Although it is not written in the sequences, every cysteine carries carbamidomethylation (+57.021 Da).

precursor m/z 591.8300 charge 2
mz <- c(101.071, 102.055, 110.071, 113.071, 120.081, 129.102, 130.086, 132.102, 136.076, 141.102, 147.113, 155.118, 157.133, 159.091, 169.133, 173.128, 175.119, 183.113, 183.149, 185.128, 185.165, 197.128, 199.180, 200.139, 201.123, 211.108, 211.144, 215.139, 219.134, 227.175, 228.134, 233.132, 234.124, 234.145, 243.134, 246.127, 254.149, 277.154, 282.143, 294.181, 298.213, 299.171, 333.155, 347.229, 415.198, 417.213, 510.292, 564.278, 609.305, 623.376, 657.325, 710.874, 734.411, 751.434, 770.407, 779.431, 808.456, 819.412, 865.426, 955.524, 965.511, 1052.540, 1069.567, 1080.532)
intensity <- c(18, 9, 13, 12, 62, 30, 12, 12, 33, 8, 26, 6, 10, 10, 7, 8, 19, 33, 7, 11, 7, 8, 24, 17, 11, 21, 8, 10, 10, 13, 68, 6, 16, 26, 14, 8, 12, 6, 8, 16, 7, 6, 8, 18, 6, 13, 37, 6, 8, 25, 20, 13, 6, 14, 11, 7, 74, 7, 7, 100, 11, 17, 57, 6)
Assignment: INFGQIYLSK
Probability: 99%
Precursor error: +0.8 ppm
Bond coverage: 9 of 9
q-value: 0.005
Measured neutral mass: 1181.645 Da
Order not fixed by the main ion series: none
Annotation: 101.071 imm. Q; 120.081 imm. F; 129.102 y1-H2O; 130.086 y1-NH3; 136.076 imm. Y; 147.113 y1; 173.128 int. LS-CO; 183.113 int. LS-H2O; 200.139 a2; 201.123 int. LS; 211.108 b2-NH3; 228.134 b2; 234.145 y2; 277.154 int. IY; 299.171 int. GQI; 333.155 int. FGQ; 347.229 y3; 415.198 b4-NH3; 510.292 y4; 623.376 y5; 734.411 y6-NH3; 751.434 y6; 808.456 y7; 955.524 y8; 1052.540 y9-NH3; 1069.567 y9

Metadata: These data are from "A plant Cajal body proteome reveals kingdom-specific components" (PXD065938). The sample derives from Nicotiana benthamiana. The enzyme used for digestion was trypsin. The software merged each recognised isotope cluster into one peak at charge 1.